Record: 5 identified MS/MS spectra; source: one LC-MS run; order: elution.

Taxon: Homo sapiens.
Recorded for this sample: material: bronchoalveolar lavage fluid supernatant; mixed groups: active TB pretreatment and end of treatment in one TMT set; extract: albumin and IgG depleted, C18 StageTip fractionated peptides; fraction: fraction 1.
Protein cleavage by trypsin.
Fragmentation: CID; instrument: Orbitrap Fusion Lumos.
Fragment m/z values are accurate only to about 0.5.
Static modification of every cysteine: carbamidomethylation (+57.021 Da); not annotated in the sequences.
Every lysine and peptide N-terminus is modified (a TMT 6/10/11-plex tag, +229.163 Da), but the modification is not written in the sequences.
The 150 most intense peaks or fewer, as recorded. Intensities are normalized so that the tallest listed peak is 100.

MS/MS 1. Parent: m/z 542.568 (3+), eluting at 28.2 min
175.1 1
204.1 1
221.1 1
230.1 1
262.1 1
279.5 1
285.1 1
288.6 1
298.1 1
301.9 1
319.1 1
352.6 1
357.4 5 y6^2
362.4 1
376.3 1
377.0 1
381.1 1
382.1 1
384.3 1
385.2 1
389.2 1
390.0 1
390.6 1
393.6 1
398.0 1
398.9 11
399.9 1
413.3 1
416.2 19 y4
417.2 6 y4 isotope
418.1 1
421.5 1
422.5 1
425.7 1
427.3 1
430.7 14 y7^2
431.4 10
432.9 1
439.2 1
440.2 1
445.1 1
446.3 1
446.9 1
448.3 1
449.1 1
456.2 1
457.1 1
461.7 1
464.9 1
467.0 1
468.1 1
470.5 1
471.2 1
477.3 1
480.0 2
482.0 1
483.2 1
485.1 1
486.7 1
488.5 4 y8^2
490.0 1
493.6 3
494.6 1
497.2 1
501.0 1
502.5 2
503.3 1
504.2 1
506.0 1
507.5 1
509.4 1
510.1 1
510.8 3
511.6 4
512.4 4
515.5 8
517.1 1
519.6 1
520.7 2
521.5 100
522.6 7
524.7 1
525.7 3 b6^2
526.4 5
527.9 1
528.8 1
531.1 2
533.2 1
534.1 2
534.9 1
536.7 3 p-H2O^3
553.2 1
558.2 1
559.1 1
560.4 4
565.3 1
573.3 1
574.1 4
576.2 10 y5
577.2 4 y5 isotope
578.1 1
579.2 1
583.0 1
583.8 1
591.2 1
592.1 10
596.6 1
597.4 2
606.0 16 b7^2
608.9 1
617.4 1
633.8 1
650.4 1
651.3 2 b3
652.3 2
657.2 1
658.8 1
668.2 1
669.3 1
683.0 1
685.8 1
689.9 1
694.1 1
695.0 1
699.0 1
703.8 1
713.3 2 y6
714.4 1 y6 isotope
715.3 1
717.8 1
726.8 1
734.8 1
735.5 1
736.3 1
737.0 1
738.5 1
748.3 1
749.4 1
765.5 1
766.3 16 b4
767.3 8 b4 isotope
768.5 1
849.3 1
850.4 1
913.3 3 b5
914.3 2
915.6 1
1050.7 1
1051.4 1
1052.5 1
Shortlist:
1) YEEDM[Oxidation]HCPGSR 0.99
Modified residues: oxidation on M5 | Residues the ladder does not order: Y1-E3, P8-R11

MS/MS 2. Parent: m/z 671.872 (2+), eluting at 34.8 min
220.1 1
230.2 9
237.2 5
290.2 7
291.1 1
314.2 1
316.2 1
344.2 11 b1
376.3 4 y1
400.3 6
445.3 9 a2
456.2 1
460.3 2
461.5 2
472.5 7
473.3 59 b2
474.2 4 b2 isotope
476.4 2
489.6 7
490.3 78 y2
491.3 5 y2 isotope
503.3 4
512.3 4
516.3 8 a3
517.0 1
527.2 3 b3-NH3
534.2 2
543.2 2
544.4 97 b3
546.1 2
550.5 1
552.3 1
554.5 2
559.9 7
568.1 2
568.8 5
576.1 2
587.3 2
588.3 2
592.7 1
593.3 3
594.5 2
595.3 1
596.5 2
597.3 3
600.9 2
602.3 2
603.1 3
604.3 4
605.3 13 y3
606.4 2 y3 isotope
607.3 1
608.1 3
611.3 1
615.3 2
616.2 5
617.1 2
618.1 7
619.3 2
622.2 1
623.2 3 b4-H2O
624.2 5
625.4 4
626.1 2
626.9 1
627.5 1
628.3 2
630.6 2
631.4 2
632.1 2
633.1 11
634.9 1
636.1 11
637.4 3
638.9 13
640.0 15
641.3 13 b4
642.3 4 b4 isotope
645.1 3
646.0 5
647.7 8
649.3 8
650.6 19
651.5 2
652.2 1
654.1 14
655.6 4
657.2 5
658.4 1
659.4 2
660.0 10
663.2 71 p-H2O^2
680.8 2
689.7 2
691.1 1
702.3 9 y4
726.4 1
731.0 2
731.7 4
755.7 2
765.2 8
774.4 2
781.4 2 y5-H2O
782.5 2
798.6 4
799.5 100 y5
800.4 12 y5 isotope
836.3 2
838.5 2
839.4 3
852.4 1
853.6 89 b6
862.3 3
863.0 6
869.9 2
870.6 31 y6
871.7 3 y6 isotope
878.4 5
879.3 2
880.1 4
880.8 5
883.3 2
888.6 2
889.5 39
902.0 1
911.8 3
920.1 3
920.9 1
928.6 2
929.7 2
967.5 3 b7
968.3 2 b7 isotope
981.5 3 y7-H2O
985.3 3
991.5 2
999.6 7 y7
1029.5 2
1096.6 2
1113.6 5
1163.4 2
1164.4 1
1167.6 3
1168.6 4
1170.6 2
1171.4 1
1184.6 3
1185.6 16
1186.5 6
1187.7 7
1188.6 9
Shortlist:
1) NEAPPDNK 0.99
Modified residues: only the fixed ones | Residues the ladder does not order: none

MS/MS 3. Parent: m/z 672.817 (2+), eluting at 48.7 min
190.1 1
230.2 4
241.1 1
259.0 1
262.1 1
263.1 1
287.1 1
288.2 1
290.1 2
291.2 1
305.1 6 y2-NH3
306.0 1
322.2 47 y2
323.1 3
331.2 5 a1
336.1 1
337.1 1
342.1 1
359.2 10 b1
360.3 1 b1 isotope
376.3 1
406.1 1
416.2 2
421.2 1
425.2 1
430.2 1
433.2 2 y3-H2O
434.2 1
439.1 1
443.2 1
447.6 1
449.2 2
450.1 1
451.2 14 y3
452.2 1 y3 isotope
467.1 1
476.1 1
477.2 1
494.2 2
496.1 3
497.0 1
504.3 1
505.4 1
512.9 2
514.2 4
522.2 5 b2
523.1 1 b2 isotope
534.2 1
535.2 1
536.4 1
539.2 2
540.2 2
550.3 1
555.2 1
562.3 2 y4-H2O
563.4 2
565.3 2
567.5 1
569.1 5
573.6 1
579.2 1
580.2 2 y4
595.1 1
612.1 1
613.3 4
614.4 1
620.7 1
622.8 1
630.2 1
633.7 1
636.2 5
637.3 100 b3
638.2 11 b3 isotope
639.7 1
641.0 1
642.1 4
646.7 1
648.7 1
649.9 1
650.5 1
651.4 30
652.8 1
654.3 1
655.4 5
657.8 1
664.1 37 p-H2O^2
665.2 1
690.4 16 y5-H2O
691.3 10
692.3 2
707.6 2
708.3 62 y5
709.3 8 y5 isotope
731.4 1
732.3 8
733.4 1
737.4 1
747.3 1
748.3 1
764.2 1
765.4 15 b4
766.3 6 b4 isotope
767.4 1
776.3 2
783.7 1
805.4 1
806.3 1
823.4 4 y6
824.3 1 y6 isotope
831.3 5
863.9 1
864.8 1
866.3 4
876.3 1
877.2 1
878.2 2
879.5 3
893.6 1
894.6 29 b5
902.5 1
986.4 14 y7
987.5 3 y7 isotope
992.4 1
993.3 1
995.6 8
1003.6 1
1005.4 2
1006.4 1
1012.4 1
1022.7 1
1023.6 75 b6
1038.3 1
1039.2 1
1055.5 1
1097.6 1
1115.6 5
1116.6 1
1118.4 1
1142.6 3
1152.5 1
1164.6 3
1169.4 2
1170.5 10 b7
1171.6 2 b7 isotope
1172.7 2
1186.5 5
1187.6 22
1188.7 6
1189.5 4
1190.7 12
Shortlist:
1) EYDQEEFR 0.99
Modified residues: only the fixed ones | Residues the ladder does not order: none

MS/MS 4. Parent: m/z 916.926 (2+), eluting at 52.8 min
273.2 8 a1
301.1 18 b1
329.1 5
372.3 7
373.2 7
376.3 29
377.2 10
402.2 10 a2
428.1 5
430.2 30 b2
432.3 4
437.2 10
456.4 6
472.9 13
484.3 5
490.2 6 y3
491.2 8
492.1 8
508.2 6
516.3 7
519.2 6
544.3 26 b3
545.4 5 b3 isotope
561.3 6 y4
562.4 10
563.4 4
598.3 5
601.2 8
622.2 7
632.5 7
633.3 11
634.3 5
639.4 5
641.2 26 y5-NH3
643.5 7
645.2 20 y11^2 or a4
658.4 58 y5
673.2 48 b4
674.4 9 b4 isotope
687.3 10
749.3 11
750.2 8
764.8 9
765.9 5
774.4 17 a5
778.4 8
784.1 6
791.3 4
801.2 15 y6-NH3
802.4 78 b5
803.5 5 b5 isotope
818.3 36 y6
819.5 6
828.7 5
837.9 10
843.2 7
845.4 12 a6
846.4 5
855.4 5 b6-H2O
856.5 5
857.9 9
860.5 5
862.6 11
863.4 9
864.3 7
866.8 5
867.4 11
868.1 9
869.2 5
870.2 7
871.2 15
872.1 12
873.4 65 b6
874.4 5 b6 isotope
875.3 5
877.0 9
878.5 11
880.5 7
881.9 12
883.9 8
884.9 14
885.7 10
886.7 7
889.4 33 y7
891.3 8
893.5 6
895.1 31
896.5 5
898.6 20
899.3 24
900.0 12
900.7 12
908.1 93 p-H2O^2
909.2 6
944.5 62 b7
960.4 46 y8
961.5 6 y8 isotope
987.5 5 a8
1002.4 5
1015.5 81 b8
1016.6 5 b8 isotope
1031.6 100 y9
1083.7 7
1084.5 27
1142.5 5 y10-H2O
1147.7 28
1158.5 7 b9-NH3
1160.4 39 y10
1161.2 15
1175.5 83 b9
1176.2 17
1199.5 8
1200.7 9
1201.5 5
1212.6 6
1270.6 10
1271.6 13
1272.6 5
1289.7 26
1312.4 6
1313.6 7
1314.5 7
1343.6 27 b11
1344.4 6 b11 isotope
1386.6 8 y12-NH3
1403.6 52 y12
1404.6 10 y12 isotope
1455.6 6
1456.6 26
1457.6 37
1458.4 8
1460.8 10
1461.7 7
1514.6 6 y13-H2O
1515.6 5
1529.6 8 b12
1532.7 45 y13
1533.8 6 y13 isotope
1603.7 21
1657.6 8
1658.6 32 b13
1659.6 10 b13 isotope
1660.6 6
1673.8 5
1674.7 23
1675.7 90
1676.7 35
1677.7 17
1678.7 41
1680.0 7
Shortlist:
1) AENEEAAACPAWER 0.99
Modified residues: only the fixed ones | Residues the ladder does not order: none

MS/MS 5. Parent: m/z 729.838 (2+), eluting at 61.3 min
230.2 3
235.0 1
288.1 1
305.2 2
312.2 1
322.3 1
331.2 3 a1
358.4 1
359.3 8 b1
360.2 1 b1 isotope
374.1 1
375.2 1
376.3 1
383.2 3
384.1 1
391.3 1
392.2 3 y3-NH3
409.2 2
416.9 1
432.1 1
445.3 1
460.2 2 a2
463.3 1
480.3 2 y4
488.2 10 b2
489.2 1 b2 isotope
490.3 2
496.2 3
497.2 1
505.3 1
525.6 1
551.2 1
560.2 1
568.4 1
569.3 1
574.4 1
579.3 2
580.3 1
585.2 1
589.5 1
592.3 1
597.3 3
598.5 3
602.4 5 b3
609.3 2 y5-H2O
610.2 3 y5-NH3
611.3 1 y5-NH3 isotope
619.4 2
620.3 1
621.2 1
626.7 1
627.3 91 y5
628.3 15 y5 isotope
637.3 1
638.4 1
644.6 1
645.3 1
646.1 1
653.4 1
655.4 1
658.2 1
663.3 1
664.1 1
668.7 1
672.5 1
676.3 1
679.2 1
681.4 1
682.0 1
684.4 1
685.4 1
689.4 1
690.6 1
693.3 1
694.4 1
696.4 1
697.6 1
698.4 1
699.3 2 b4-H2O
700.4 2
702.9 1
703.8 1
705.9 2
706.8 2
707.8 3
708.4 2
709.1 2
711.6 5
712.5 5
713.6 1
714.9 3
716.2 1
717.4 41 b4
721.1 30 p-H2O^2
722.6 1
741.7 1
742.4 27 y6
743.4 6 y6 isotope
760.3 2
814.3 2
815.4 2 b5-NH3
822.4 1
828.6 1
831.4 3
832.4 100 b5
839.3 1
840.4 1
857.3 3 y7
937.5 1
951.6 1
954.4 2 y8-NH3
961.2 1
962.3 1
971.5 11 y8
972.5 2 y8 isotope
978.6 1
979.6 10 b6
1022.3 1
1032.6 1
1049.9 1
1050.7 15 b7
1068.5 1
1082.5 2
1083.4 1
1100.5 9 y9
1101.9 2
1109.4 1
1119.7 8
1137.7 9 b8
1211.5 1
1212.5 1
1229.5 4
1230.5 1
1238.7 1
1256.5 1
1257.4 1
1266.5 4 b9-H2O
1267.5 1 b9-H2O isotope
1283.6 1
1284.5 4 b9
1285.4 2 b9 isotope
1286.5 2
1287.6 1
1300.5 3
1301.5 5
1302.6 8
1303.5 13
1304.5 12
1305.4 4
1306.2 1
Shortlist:
1) EENDDFASFR 0.99
Modified residues: only the fixed ones | Residues the ladder does not order: none